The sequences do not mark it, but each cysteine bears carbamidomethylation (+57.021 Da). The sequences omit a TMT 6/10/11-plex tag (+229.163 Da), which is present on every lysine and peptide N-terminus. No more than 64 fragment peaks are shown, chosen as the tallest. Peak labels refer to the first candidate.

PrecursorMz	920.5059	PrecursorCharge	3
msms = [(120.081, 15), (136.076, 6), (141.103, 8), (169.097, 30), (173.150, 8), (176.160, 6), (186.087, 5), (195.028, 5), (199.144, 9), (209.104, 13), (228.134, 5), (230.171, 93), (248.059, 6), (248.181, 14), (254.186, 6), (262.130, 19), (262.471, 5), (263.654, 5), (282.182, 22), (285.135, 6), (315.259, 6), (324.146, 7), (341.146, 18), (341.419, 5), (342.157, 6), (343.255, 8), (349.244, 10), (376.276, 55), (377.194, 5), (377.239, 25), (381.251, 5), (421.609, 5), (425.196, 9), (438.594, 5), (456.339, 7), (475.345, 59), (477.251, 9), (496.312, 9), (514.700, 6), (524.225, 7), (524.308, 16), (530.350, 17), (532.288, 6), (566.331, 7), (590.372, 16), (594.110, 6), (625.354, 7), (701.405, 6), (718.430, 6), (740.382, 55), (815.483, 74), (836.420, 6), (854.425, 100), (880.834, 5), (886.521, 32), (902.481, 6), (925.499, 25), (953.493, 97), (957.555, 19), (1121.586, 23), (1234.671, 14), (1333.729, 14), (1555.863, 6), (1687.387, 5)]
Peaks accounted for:
376.276	y1 +K
475.345	y2 +V
590.372	y3 +D
718.430	y4 +Q
815.483	y5 +P
886.521	y6 +A
957.555	y7 +A
377.239	b1 +F
524.308	b2 +F
625.354	b3 +T
740.382	b4 +D
854.425	b5 +N
953.493	b6 +V
1121.586	b8 +PA
1234.671	b9 +L
1333.729	b10 +V
701.405	y4-NH3
836.420	b5-H2O
349.244	a1
496.312	a2
925.499	a6
141.103	int PA-CO
169.097	int PA
186.087	int QG
209.104	int HA
228.134	int VQ
282.182	int PAL
285.135	int FH
341.146	int PQD
342.157	int GFH
377.194	int HAAP
381.251	int VPAL
566.331	int PALVQG
120.081	immonium F
230.171	tag ion
Best candidate: FFTDNVPALVQGFHAAPQDVK
Match confidence: 0.99
Modifications: only the fixed ones; Formula: C123[13C]8H197N29[15N]2O34; Backbone bonds with an ion: 16 of 20; Measured neutral mass: 2758.496 Da; Residues the ladder does not order: P7-A8, Q11-H14

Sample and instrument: Species of origin: Mus musculus. Conditions of this sample: material: spinal cord, Triton X-100 insoluble fraction; extract: 0.5% Triton X-100 insoluble fraction. The peptides result from digestion with trypsin. Source instrument: Orbitrap Fusion Lumos.